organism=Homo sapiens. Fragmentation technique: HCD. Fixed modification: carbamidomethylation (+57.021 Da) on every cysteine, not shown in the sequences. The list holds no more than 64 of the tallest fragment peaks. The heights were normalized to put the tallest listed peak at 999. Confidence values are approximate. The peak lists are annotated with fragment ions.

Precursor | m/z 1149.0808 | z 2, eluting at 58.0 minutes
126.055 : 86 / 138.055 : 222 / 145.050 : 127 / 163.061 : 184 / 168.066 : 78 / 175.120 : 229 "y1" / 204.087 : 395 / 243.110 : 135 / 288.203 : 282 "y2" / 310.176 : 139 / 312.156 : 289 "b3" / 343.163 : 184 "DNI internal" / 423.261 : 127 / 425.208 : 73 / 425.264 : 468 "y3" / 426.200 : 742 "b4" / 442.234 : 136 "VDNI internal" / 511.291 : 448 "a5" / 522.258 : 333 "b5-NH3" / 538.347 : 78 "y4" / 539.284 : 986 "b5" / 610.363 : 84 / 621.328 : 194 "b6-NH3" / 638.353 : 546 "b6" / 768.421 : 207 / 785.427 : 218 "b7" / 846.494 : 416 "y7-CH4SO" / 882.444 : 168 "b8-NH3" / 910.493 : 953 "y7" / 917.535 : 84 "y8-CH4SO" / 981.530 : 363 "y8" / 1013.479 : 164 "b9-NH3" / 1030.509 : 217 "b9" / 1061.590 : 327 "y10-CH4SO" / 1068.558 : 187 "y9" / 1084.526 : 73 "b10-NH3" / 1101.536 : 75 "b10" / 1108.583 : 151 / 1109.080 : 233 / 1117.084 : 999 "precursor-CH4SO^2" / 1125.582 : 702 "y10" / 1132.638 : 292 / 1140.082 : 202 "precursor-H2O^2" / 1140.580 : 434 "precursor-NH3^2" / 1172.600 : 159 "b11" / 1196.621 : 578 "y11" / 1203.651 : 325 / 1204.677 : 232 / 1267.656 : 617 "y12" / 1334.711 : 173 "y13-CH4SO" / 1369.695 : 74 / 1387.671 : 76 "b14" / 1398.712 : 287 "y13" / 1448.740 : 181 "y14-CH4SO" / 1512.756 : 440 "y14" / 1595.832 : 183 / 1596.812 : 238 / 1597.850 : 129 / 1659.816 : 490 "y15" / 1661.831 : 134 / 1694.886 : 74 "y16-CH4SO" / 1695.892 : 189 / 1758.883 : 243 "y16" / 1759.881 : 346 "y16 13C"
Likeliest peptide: PVDNIVFNMAAGSAPM[+15.9949]QLHLR
Confidence: high, 99%
Runners-up: none
Calculated monoisotopic mass: 2296.1456 Da
Explained intensity: 78%
Cleavages seen: 16 of 20
From protein: Apolipoprotein M (APOM, O95445)
Protein positions: 65-85
Protein's organism: Homo sapiens
Precursor neutral mass: 2296.147 Da
Order not shown by the fragments: P1-D3, P15-Q17